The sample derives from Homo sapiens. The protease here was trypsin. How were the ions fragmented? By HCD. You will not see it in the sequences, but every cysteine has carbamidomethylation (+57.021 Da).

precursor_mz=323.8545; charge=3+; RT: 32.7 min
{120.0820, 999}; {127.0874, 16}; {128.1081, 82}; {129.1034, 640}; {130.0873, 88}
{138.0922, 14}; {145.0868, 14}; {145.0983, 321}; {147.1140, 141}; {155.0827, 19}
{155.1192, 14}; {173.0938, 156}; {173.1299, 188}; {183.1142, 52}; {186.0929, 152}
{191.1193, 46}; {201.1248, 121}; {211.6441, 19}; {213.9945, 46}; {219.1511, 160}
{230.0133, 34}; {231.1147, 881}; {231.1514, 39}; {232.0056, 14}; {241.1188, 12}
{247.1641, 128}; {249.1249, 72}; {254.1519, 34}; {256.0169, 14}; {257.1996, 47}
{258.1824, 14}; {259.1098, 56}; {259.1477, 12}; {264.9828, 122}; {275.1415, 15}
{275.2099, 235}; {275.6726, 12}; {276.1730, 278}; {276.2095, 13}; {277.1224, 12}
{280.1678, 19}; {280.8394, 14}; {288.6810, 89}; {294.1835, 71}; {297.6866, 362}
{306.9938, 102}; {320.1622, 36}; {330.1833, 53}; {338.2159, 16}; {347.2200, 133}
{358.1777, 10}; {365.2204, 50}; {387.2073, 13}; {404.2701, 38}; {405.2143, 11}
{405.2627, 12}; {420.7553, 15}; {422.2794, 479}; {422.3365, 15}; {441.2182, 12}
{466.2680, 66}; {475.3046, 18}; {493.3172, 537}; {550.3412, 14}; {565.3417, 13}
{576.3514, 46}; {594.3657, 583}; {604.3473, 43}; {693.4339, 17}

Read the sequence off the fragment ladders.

The uncharged mass of the precursor at m/z 323.8545 (3+) is 968.542 Da.

y series from the C-terminal end, starting value H2O + H+ (19.018):
y1 147.1140: +128.0962 = K
y2 275.2099: +128.0959 = K
y3 422.2794: +147.0695 = F
y4 493.3172: +71.0378 = A
y5 594.3657: +101.0485 = T
y6 693.4339: +99.0682 = V
Last y -> MH+ (whole peptide): 276.12 = maybe E + F; order not shown

Combined: [gap 276.12]VTAFKK. These steps give only the mass of each gap.

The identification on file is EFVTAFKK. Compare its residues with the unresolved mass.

276.12 = EF (calculated 276.111)
The peptide's calculated mass is 968.533 Da.

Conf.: confident, 99%
Annotation: 120.0820 immonium F, 129.1034 y1-H2O, 130.0873 y1-NH3, 145.0983 internal TA-CO, 147.1140 y1, 155.0827 internal TA-H2O, 173.0938 internal TA, 173.1299 internal VT-CO, 183.1142 internal VT-H2O, 201.1248 internal VT, 211.6441 y3^2, 247.1641 y4^2, 249.1249 a2, 257.1996 y2-H2O, 258.1824 y2-NH3, 259.1098 b2-H2O, 275.2099 y2, 276.1730 internal FK, 277.1224 b2, 280.8394 y7^3, 288.6810 y5-H2O^2, 297.6866 y5^2, 320.1622 internal TAF, 338.2159 y6-H2O^2, 347.2200 y6^2, 358.1777 b3-H2O, 404.2701 y3-H2O, 420.7553 y7^2, 422.2794 y3, 475.3046 y4-H2O, 493.3172 y4, 576.3514 y5-H2O, 594.3657 y5, 693.4339 y6